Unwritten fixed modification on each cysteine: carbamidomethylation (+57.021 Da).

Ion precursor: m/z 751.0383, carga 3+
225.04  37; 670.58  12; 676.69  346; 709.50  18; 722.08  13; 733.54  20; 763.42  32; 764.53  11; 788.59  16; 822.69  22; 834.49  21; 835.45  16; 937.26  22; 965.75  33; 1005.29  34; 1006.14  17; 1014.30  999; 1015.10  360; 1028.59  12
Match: SHPGGGDQVFIQGHASPGIYAR - 90%
Modified residues: none | Theoretical neutral mass: 2250.0930 Da | Mass error: +0.0 ppm | Intensity explained: 77% | Backbone bonds with an ion: 7 of 21 | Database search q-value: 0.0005 | Protein match: Pyruvate dehydrogenase E1 component (aceE, P9WIS9) | Location: 157-178 | Measured neutral mass: 2250.093 Da | Order not shown by the fragments: S1-H2, G5-D7, Q8-Q12, G13-H14, S16-R22
Peak annotations: 763.42 y7; 834.49 y8; 1028.59 y10; 822.69 y15^2; 937.26 y18^2; 965.75 y19^2; 1014.30 y20^2; 676.69 y20^3; 225.04 b2; 1005.29 y20-H2O^2; 764.53 y7 isotope

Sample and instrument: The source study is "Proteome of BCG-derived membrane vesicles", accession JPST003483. In terms of species, the sample is from Mycobacterium tuberculosis variant bovis BCG. Recorded for this sample: strain: BCG; material: membrane vesicles; extract: SDS-PAGE in-gel tryptic digest. The digestion used trypsin. These spectra were measured on LTQ Orbitrap Velos Pro. MS2 resolution: low (0.5 m/z tolerance).